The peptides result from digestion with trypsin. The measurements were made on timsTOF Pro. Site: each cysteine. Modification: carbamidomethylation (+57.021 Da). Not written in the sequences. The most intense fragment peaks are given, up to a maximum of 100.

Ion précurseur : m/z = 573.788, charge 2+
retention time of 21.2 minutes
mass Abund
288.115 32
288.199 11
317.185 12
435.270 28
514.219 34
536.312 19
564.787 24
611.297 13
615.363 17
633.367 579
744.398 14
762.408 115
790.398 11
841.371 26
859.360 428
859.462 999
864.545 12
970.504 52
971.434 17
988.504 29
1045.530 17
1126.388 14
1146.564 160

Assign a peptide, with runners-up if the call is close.
TGEPEPTFIR
ID confidence: 0.99

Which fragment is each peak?
288.115 b3; 288.199 y2; 317.185 y5^2; 435.270 y3; 514.219 b5; 536.312 y4; 564.787 precursor-H2O^2; 615.363 y5-H2O; 633.367 y5; 744.398 y6-H2O; 762.408 y6; 841.371 b8-H2O; 859.360 b8; 859.462 y7; 970.504 y8-H2O; 988.504 y8; 1045.530 y9; 1146.564 precursor

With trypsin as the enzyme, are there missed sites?
Missed cleavages: none.

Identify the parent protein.
Glycosyltransferase 2-like domain-containing protein (PDIGIT_LOCUS10895, A0A9W4UKR9), residues 484 to 493.

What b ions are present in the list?
b3, b5 and b8.